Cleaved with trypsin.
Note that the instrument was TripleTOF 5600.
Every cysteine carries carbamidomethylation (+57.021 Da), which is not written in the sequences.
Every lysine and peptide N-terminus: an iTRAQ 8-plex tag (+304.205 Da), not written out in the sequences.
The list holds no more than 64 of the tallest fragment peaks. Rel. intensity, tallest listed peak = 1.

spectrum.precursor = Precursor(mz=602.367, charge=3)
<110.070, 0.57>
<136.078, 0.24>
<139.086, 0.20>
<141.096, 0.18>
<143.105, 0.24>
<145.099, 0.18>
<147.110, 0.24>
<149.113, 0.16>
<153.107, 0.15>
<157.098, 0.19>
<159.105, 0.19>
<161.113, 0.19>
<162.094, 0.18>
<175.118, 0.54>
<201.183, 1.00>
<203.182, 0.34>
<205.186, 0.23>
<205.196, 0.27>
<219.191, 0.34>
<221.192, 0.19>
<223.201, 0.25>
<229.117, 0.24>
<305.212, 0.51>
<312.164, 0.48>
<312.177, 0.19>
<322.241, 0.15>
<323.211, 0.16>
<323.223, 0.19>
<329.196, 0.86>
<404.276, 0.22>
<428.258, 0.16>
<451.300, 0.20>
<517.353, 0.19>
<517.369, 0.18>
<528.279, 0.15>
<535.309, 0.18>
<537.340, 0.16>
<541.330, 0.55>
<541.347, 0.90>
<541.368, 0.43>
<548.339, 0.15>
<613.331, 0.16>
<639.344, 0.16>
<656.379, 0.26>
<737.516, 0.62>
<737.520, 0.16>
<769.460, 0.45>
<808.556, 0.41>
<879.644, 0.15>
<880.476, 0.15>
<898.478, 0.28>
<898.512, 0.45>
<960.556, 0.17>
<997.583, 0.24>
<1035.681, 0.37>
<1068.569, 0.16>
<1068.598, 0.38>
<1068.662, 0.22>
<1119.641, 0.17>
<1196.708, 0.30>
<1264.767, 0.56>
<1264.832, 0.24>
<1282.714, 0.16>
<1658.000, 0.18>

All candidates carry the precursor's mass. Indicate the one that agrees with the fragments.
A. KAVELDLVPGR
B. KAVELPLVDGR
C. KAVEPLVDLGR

KAVELDLVPGR (A). How many b and y ions match? 12 for A, 8 for B and 7 for C.

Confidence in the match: 0.90
Fragment ions: 541.35 y5; 329.20 y3; 737.52 b1; 1264.77 b6; 175.12 y1; 305.21 tag ion; 312.16 y3-17; 769.46 y7; 898.51 y8; 808.56 b2; 1068.60 y10; 656.38 y6; 997.58 y9; 428.26 y4; 639.34 y6-17; 880.48 y8-18